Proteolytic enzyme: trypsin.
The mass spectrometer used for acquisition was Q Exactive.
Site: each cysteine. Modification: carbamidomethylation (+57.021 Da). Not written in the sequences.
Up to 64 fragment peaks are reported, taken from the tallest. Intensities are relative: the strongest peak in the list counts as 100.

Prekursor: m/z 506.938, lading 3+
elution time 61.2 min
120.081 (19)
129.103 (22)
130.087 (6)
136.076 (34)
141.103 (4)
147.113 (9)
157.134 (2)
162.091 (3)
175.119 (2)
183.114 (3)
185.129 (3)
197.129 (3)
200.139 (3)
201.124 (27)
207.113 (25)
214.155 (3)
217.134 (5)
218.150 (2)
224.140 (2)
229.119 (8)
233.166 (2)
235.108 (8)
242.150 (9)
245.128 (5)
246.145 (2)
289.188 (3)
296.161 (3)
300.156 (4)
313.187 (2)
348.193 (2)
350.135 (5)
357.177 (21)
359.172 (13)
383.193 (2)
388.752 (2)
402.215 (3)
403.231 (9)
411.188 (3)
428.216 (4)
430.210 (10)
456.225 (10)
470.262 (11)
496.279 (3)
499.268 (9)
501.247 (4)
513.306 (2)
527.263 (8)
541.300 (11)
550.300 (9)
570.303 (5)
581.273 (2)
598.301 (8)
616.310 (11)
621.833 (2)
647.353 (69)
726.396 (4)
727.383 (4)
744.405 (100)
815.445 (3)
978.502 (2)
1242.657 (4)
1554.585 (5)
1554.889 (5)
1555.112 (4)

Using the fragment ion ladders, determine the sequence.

Precursor neutral mass is 1517.792 Da (m/z 506.938, charge state 3+).

From the C-terminus, the y series, with water plus one proton (19.018) as its origin:
y1 147.113: +128.095 = K
y2 218.150: +71.037 = A
y3 289.188: +71.038 = A
y4 403.231: +114.043 = N
y5 550.300: +147.069 = F
y6 647.353: +97.053 = P
y7 744.405: +97.052 = P
y8 815.445: +71.040 = A
y9 978.502: +163.057 = Y
Spacing between the final y ion and MH+: 540.30 = an unassigned stretch

b ions read from the N-terminal end; the starting point is a proton (1.007):
b2 229.119: +228.112 = a gap that fits D + L/I, or E + V, or M + P (order open)
b3 357.177: +128.058 = Q
b4 470.262: +113.085 = L/I
b5 541.300: +71.038 = A

The steps fix <gap 228.112>QLAYAPPFNAAK, where a mass stands for residues that they leave open. I and L are not distinguished.

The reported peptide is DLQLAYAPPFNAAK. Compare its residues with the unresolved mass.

DL accounts for the 228.112 gap (calc. 228.111).
Total: 1517.788 Da calculated, 1517.792 Da from the precursor.

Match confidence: confident, 99%
What each peak is:
- immonium F, 120.081
- y(1)-H2O+, 129.103
- y(1)-NH3+, 130.087
- immonium Y, 136.076
- y(1)+, 147.113
- LA-CO internal, 157.134
- LA internal, 185.129
- y(2)-H2O+, 200.139
- a(2)+, 201.124
- AY-CO internal, 207.113
- LQ-CO internal, 214.155
- PF-CO internal, 217.134
- y(2)+, 218.150
- b(2)+, 229.119
- AY internal, 235.108
- LQ internal, 242.150
- PF internal, 245.128
- y(3)+, 289.188
- QLA internal, 313.187
- LAY internal, 348.193
- b(3)+, 357.177
- PFN internal, 359.172
- y(4)+, 403.231
- PFNA internal, 430.210
- PPFN internal, 456.225
- b(4)+, 470.262
- PFNAA internal, 501.247
- a(5)+, 513.306
- PPFNA internal, 527.263
- b(5)+, 541.300
- y(5)+, 550.300
- PPFNAA internal, 598.301
- y(6)+, 647.353
- y(7)-NH3+, 727.383
- y(7)+, 744.405
- y(8)+, 815.445
- y(9)+, 978.502